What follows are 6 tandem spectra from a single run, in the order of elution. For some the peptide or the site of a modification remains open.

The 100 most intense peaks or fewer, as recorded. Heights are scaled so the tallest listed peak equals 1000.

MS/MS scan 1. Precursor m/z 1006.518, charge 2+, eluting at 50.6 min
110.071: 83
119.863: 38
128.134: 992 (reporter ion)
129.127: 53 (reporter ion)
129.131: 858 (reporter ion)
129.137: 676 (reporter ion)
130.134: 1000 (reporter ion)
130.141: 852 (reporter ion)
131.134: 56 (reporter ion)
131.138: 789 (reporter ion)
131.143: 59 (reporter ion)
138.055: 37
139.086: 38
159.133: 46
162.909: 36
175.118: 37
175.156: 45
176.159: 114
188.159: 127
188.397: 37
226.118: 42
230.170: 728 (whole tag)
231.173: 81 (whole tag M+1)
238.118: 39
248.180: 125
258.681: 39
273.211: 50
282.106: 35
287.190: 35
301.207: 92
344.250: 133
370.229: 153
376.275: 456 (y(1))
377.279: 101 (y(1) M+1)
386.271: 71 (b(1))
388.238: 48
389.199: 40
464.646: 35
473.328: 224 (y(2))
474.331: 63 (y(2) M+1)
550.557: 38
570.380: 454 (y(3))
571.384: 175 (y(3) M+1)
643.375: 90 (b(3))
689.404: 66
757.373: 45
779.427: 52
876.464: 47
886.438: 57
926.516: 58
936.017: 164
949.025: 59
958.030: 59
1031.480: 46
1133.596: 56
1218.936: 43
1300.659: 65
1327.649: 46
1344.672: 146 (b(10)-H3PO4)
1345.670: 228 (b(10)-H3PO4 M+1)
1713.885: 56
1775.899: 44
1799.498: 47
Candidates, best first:
1. (tmt)-RQEMESGITT(ph)PPK(tmt) (confidence 50%)
2. (tmt)-RQEMES(ph)GITTPPK(tmt) (confidence 30%)
3. (tmt)-RQEMESGIT(ph)TPPK(tmt) (confidence 10%)
Positional isomers that this scan does not fully resolve.
Source protein: Neurofibromin (NF1, P21359) | Position in protein: 2556-2568

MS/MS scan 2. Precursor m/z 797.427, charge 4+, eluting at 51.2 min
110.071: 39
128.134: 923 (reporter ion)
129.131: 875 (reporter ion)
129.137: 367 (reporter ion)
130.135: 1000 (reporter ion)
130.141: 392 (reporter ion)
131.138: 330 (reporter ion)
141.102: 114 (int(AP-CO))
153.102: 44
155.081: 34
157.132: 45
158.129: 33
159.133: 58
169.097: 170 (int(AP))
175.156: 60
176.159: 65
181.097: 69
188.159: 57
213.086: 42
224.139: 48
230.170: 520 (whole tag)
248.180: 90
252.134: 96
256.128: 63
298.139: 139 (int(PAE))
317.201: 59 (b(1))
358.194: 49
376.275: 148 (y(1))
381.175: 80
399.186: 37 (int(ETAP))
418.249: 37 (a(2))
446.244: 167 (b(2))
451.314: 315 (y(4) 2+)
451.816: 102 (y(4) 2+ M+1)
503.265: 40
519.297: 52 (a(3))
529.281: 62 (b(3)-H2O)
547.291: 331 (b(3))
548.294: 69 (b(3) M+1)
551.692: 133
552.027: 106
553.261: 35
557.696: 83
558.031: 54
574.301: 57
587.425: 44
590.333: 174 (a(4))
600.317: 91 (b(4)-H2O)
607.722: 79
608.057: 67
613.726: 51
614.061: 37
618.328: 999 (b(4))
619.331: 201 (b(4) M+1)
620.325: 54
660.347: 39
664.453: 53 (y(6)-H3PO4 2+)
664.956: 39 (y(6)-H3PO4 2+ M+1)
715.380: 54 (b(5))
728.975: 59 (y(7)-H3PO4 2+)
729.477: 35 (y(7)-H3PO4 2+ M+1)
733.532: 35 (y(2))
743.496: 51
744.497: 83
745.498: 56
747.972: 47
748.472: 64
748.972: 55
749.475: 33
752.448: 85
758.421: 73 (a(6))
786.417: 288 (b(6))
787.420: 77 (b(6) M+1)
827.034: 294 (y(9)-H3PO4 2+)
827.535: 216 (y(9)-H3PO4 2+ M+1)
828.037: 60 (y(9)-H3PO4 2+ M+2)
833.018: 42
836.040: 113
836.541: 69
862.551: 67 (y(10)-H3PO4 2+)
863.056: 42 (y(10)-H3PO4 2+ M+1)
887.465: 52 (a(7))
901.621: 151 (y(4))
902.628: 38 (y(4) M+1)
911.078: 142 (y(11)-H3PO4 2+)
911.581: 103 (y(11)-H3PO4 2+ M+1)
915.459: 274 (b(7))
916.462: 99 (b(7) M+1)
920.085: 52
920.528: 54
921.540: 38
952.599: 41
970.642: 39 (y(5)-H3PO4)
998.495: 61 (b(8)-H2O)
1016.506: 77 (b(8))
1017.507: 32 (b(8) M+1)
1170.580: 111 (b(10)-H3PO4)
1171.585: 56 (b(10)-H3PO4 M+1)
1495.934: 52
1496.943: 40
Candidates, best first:
1. (tmt)-SETAPAETAT(ph)PAPVEK(tmt)S(ph)PAK(tmt)K(tmt) (confidence 99%)
Backbone bonds with an ion: 11 of 20 | Source protein: Histone H1.5 (H1-5, P16401) | Position in protein: 2-22

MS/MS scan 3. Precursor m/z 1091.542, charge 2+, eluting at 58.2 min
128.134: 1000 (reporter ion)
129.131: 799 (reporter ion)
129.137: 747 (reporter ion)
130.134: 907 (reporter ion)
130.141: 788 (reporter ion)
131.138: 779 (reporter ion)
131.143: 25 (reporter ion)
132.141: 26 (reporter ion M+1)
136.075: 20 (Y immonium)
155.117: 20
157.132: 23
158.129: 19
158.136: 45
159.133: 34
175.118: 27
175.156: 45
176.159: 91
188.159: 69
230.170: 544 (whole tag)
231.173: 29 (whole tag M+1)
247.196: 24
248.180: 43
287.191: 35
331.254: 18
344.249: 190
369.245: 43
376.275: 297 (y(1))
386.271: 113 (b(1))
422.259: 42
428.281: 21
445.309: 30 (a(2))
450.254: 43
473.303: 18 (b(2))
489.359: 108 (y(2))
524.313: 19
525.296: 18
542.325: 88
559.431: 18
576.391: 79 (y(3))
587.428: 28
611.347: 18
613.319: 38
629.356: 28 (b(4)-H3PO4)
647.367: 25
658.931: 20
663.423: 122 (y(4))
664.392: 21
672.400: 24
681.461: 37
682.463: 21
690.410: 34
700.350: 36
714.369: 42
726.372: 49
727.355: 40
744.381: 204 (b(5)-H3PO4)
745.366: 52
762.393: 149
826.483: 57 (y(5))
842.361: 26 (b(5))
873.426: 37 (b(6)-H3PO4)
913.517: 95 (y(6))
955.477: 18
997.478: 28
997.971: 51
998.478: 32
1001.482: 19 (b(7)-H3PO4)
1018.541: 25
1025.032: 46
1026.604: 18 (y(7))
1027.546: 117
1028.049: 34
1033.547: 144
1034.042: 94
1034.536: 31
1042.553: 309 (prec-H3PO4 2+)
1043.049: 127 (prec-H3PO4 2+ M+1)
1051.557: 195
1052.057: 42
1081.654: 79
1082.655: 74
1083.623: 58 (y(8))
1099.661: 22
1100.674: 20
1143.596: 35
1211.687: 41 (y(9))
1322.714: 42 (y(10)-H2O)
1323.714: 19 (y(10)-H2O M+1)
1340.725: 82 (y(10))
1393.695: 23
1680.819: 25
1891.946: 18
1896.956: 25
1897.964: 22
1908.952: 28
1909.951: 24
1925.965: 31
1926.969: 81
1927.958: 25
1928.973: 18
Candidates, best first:
1. (tmt)-RSSS(ph)DEQGLSYSSLK(tmt) (confidence 55%)
2. (tmt)-RSS(ph)SDEQGLSYSSLK(tmt) (confidence 45%)
Positional isomers that this scan does not fully resolve.
Source protein: Interleukin-1 receptor accessory protein (IL1RAP, Q9NPH3) | Position in protein: 554-568

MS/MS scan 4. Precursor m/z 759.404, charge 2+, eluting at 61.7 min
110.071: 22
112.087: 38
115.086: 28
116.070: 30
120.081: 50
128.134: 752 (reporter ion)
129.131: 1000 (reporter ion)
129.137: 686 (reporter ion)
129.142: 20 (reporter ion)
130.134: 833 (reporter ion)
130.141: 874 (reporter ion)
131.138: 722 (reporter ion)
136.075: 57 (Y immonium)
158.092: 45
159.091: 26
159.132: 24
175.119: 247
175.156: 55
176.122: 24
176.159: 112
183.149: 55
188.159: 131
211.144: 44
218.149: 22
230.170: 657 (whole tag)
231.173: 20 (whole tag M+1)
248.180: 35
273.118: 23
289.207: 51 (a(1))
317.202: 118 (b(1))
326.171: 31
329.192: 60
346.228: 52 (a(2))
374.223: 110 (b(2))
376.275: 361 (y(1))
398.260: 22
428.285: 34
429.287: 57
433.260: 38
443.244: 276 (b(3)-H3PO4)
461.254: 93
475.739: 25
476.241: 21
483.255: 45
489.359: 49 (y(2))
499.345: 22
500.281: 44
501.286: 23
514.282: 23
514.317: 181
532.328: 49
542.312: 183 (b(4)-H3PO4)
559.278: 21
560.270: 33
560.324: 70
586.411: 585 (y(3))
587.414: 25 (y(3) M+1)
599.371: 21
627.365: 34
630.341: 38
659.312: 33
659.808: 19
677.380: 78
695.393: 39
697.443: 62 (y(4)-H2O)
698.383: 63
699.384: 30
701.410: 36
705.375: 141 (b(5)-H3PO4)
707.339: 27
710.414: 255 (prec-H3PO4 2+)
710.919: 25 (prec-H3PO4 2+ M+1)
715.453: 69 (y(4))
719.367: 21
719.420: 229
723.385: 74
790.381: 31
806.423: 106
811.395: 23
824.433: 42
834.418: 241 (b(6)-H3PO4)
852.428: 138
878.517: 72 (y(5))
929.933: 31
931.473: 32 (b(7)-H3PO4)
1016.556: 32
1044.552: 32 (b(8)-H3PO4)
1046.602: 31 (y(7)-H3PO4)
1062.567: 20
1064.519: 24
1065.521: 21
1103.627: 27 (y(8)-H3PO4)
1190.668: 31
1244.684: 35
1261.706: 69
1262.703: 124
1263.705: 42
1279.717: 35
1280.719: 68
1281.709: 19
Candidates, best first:
1. (tmt)-SGS(ph)VYEPLK(tmt) (confidence 99%)
Backbone bonds with an ion: 7 of 8 | Source protein: Phosphorylase b kinase regulatory subunit beta (PHKB, Q93100) | Position in protein: 25-33

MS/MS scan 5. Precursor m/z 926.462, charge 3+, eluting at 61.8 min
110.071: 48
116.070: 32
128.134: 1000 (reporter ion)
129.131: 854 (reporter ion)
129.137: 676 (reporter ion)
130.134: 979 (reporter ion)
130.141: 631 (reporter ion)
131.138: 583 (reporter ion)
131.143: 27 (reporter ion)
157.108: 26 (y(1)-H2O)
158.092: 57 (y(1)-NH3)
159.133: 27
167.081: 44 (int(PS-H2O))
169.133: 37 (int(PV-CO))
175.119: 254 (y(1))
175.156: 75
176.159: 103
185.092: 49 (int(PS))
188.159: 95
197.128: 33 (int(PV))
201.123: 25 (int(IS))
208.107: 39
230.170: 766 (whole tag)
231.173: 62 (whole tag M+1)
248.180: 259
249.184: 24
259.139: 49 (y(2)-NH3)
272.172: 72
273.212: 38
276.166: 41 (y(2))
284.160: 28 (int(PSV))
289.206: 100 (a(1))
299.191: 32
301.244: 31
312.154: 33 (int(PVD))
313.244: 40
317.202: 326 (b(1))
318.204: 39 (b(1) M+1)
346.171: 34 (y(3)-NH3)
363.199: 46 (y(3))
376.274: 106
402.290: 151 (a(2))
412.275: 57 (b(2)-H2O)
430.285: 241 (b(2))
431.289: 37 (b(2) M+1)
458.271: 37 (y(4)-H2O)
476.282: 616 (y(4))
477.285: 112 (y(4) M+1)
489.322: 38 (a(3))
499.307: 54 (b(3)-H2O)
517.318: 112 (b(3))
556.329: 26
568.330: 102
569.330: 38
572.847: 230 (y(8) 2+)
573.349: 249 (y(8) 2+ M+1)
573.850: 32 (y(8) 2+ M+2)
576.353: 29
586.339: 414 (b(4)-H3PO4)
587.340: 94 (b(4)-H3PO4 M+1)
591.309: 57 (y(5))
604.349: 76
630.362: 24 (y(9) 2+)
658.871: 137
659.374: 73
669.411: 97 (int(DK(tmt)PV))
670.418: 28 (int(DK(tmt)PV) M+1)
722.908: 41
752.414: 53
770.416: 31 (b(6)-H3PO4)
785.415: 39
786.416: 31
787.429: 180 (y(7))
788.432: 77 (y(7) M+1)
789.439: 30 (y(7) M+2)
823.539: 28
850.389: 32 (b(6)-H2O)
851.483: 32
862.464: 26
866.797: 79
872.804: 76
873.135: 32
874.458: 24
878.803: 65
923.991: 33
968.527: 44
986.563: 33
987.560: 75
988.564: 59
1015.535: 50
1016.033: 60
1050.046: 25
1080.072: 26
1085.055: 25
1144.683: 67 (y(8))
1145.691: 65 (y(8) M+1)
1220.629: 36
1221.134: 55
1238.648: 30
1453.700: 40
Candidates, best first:
1. (tmt)-SISS(ph)PSVSSETM(ox)DK(tmt)PVDLSTR (confidence 45%)
2. (tmt)-SISSPS(ph)VSSETM(ox)DK(tmt)PVDLSTR (confidence 25%)
3. (tmt)-SISSPSVS(ph)SETM(ox)DK(tmt)PVDLSTR (confidence 15%)
4. (tmt)-SISSPSVSS(ph)ETM(ox)DK(tmt)PVDLSTR (confidence 10%)
Positional isomers that this scan does not fully resolve.
Source protein: E3 SUMO-protein ligase RanBP2 (RANBP2, P49792) | Position in protein: 2802-2822

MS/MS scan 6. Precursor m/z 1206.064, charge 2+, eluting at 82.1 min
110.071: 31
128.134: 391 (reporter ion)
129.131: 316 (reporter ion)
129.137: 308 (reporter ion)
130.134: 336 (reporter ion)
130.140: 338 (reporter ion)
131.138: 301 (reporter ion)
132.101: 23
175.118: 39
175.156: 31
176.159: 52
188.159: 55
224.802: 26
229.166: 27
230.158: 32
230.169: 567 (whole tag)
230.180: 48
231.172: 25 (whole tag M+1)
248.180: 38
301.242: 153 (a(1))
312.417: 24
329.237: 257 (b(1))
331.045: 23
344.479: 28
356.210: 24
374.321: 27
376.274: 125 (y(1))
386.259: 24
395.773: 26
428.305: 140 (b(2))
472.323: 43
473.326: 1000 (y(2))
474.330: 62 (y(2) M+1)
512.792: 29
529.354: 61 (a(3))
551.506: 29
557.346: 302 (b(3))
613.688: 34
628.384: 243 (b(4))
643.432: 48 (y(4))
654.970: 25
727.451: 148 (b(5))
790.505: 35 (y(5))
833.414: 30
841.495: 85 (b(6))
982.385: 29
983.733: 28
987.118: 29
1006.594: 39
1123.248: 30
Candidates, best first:
1. (tmt)-VVEAVNS(ph)DSDS(ph)EFGIPK(tmt) (confidence 40%)
2. (tmt)-VVEAVNS(ph)DS(ph)DSEFGIPK(tmt) (confidence 35%)
3. (tmt)-VVEAVNSDS(ph)DS(ph)EFGIPK(tmt) (confidence 25%)
Positional isomers that this scan does not fully resolve.
Source protein: DNA topoisomerase 2-beta (TOP2B, Q02880) | Position in protein: 1516-1532

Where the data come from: The sample was taken from Homo sapiens. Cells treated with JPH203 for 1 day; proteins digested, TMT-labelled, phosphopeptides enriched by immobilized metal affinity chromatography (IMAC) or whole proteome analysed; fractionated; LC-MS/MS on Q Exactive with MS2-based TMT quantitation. Experimental condition: strain: KKU-213; material: biliary tract cancer cells; extract: IMAC phosphopeptide enrichment. The proteins were cleaved with trypsin. Instrument | Q Exactive.